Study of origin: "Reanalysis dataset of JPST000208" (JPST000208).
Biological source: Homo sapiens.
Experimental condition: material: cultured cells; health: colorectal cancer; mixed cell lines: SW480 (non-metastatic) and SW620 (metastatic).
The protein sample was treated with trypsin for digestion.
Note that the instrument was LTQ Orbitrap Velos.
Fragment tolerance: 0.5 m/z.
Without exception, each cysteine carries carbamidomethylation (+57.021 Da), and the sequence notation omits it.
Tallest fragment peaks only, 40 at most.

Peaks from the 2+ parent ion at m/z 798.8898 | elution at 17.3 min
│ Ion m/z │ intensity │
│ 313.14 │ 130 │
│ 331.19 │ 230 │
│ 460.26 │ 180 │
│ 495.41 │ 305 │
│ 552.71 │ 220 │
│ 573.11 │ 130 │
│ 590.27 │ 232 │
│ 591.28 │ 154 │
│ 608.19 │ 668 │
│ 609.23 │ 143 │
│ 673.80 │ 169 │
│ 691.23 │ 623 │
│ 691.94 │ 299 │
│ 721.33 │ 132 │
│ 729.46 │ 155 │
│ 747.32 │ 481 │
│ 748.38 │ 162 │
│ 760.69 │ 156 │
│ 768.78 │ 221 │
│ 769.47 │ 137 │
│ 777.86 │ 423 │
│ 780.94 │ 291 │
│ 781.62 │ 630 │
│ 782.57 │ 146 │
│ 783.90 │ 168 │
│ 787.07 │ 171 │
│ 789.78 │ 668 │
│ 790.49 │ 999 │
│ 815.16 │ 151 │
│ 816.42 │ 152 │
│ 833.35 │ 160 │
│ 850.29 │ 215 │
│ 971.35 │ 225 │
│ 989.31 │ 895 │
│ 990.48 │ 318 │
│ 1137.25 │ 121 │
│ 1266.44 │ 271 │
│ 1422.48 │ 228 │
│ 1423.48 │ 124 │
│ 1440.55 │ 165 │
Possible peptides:
1) SYNKDLESAEERR (near certain)
Modifications: none
Calculated mass: 1595.7540 Da
Mass error: +6.9 ppm
Intensity explained: 54%
Bond coverage: 8 of 12
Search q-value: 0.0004
Source protein: 26S proteasome non-ATPase regulatory subunit 3 (PSMD3, O43242)
Position in protein: 500-512
Stretches of unproven order: S1-Y2, N3-K4, S8-E10
Fragment matches:
- 331.19: y2
- 460.26: y3
- 747.32: y6
- 989.31: y8
- 495.41: y8^2
- 552.71: y9^2
- 673.80: y11^2
- 608.19: b5
- 721.33: b6
- 850.29: b7
- 1266.44: b11
- 1422.48: b12
- 313.14: y2-H2O
- 971.35: y8-H2O
- 590.27: b5-H2O
- 833.35: b7-NH3
- 789.78: parent-H2O^2
- 609.23: b5+i
- 748.38: y6+i
- 990.48: y8+i
- 1423.48: b12+i